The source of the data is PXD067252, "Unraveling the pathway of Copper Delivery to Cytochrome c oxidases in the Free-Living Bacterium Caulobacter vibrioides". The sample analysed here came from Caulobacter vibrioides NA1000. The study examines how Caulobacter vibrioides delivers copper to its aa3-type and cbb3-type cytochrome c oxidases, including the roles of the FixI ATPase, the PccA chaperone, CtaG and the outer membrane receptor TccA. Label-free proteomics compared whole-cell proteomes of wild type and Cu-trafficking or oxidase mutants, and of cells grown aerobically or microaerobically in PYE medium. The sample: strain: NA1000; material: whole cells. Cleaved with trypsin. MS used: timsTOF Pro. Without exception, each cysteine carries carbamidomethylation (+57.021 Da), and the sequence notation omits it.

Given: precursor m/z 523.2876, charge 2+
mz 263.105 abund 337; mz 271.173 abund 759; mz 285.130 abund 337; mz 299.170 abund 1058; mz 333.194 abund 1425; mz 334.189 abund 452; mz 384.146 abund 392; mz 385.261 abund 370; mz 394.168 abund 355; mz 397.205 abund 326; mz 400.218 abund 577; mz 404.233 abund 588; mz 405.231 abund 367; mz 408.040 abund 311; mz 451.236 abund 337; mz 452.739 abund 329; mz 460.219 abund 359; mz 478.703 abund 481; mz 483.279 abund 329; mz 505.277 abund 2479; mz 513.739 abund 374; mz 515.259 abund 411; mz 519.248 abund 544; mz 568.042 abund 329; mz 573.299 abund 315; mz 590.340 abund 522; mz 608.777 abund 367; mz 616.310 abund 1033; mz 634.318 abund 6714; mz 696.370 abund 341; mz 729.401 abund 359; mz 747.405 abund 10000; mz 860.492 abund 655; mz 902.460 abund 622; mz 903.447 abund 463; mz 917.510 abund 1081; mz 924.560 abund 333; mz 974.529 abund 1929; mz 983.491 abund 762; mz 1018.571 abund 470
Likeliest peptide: AGGLIETAWK, confident, 99%
Formula: C48H76N12O14; Theoretical neutral mass: 1044.5604 Da; Precursor error: +0.2 ppm; Bonds covered: 8 of 9; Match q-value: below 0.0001; Source protein: HemY domain membrane protein (CCNA_00073, A0A0H3C3P8); Residues: 285-294; Protein's organism: Caulobacter vibrioides; Observed mass: 1044.561 Da; Order not fixed by the main ion series: W9-K10
Labelled peaks: y6+ at 747.405, y5+ at 634.318, y4+ at 505.277, y9+ at 974.529, y2+ at 333.194, y8+ at 917.510, b4+ at 299.170, y5-H2O+ at 616.310, y7+ at 860.492, y3+ at 404.233, y6-H2O+ at 729.401